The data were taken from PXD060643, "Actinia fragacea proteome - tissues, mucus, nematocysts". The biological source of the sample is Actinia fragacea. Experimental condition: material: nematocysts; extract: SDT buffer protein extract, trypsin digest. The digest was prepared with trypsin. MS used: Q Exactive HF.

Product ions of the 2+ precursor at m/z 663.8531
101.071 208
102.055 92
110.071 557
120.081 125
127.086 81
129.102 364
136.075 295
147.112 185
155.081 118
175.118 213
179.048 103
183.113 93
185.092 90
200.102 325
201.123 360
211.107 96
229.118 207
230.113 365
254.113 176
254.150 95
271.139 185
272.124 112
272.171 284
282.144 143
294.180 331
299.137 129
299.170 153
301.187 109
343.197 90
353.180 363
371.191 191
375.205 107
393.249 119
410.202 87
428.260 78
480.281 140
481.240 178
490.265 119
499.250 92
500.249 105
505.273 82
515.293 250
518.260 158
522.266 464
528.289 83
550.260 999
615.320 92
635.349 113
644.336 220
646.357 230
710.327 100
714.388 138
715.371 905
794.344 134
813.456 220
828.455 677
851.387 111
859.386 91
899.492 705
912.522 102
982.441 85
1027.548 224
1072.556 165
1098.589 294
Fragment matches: no ion series assigned
Best hit: no reliable match
Precursor neutral mass: 1325.692 Da